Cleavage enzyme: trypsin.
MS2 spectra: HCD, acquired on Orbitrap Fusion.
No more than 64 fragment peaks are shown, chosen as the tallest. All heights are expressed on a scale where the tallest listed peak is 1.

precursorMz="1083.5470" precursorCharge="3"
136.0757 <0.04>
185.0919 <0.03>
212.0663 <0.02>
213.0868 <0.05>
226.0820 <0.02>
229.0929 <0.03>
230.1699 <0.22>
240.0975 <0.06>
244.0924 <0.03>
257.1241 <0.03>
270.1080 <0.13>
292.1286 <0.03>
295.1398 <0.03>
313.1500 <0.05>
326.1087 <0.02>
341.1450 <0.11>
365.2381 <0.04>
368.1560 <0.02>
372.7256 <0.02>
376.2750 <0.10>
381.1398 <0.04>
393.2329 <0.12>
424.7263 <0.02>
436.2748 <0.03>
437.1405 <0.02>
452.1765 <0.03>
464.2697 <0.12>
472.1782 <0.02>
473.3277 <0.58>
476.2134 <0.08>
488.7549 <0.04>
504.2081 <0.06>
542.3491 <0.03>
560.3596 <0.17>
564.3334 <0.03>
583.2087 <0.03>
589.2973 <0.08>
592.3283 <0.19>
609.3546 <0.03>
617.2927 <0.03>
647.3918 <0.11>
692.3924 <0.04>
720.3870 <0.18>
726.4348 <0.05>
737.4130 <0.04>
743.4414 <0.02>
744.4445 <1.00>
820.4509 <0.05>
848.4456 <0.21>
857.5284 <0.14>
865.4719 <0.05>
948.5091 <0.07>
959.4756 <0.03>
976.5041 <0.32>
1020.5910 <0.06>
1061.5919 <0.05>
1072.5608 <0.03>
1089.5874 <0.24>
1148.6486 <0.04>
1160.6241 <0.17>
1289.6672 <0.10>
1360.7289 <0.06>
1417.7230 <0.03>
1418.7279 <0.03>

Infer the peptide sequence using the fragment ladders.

The precursor has m/z 1083.5470 and charge 3+, which gives a neutral mass of 3247.619 Da.

Series: y; read from: C-terminus; start: water plus a proton (19.018):
y1 376.2750: +357.2572 = K(+229.16)
y2 473.3277: +97.0527 = P
y3 560.3596: +87.0319 = S
y4 647.3918: +87.0322 = S
y5 744.4445: +97.0527 = P
y6 857.5284: +113.0839 = L/I
y7 1020.5910: +163.0626 = Y
y? 1148.6486: +128.0576 = maybe Q, or A + G; order not shown
y? 1360.7289: +212.0803 = maybe D + P; order not shown
Beyond the last y ion, up to the whole peptide (MH+): 1887.90 = a gap, not read here

b series read N-terminus first; origin at a proton (1.007):
b1 393.2329: +392.2256 = Y with the terminal +229.16
b2 464.2697: +71.0368 = A
b3 592.3283: +128.0586 = Q
b4 720.3870: +128.0587 = Q
b5 848.4456: +128.0586 = Q
b6 976.5041: +128.0585 = Q
b7 1089.5874: +113.0833 = L/I
b8 1160.6241: +71.0367 = A
b9 1289.6672: +129.0431 = E
b10 1417.7230: +128.0558 = Q

b 1417.7230 plus y 1360.7289 differs from the neutral mass plus two protons by 471.18 = a gap, not read here

Partial sequence: (tmt)-YAQQQQLAEQ<gap 471.18><gap 212.0803><gap 128.0576>YLPSSPK(tmt). Leu and Ile weigh the same, so both are written L.

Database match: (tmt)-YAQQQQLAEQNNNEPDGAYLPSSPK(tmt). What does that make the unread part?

471.18 Da is NNNE, whose residues add up to 471.171.
212.0803 Da is PD, whose residues add up to 212.080.
128.0576 Da is GA, whose residues add up to 128.059.
The peptide's calculated mass is 3247.615 Da.

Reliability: very high, 99%
Fragment ions:
136.08,immonium Y
185.09,internal PS
213.09,internal PD
226.08,internal NE-H2O
229.09,internal NN
230.17,tag ion
244.09,internal NE
257.12,internal QQ
270.11,internal PDG
292.13,internal GAY
341.15,internal NEP
365.24,a1
372.73,y5^2
376.28,y1
393.23,b1
436.27,a2
464.27,b2
472.18,internal NNNE
473.33,y2
504.21,internal PDGAY
542.35,y3-H2O
560.36,y3
564.33,a3
592.33,b3
617.29,internal PDGAYL
647.39,y4
692.39,a4
720.39,b4
726.43,y5-H2O
744.44,y5
820.45,a5
848.45,b5
857.53,y6
948.51,a6
959.48,b6-NH3
976.50,b6
1020.59,y7
1061.59,a7
1072.56,b7-NH3
1089.59,b7
1148.65,y9
1160.62,b8
1289.67,b9
1360.73,y11
1417.72,b10
1418.73,b10 isotope